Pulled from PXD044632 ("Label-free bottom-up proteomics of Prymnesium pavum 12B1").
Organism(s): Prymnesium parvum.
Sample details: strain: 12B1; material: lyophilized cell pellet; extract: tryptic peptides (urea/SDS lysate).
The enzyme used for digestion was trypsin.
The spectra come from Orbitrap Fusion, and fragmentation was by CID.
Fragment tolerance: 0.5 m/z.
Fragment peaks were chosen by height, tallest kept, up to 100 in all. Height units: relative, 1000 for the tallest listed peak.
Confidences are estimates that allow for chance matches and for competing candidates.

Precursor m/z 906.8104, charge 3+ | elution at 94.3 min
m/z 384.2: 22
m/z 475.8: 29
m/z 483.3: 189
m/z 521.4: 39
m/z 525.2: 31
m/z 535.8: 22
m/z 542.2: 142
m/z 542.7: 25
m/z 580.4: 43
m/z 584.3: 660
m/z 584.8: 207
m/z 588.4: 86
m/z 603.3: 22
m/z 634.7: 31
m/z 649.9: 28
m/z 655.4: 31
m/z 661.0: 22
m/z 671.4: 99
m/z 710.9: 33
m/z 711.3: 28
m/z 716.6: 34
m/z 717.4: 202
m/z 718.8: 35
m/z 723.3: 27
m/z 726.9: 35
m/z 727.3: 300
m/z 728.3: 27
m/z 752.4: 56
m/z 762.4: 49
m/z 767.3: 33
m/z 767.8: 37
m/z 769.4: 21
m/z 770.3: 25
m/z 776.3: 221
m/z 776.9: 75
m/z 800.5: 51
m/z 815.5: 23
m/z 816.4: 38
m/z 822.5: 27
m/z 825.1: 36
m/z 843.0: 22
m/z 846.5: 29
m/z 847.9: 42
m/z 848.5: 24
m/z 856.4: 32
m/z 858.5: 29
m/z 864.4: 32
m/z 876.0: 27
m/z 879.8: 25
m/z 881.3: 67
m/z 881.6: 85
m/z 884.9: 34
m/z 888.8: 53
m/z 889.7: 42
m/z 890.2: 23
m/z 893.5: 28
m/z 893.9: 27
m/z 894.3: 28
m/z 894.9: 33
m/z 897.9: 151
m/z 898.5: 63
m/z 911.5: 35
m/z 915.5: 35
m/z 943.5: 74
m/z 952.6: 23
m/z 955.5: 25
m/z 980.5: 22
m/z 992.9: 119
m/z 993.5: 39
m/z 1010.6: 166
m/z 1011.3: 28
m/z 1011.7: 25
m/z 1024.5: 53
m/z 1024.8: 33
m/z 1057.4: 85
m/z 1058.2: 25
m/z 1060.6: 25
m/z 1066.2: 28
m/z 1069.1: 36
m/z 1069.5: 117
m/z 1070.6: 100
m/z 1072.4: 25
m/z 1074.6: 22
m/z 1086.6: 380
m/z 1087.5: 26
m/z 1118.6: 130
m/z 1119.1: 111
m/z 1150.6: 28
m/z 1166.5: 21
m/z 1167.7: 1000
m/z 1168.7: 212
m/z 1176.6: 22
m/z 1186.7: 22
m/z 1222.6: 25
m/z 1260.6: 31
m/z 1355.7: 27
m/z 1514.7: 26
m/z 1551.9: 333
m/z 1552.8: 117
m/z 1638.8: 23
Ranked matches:
  KAALVPGNC[Carbamidomethyl]LPLEGMPPGTVINNVEK 99%
Monoisotopic mass: 2717.4244 Da | Mass error: -5.5 ppm | Bonds covered: 11 of 25 | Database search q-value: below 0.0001 | Neutral mass: 2717.409 Da
What each peak is: {"603.3": "y(5)", "815.5": "y(7)", "1167.7": "y(11)", "584.3": "y(11)^2", "1355.7": "y(13)", "847.9": "y(16)^2", "1118.6": "y(21)^2", "384.2": "b(4)", "483.3": "b(5)", "580.4": "b(6)", "911.5": "b(9)", "1024.5": "b(10)", "710.9": "b(14)^2", "1551.9": "b(15)", "776.3": "b(15)^2", "825.1": "b(16)^2", "952.6": "b(19)^2", "992.9": "b(20)-18^2", "1168.7": "y(11) M+1", "1552.8": "b(15) M+1"}